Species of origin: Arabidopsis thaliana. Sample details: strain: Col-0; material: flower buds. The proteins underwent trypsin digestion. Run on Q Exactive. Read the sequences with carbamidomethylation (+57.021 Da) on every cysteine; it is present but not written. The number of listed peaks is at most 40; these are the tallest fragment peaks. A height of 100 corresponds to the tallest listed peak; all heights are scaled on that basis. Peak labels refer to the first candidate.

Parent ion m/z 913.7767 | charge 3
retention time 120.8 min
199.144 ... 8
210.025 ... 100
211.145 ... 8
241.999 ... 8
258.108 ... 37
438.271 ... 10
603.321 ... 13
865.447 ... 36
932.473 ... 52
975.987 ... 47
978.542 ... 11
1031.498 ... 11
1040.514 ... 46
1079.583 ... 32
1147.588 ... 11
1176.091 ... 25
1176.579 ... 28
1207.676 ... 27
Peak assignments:
- 258.11: b3
- 603.32: y6
- 865.45: y8
- 932.47: y17++
- 975.99: y18++
- 978.54: y9
- 1031.50: y19-H2O++
- 1040.51: y19++
- 1079.58: y10
- 1147.59: y21++
- 1176.09: y22++
- 1207.68: y11
Assignment: AGEMGTLESPDDESIKTLYVGGLNSR
Match confidence: 90%
Also possible: nothing close
PTMs: none; Intensity explained: 68%; Order taken from the database: A1-E3, T6-L7, P10-I15, Y19-V20, G21-R26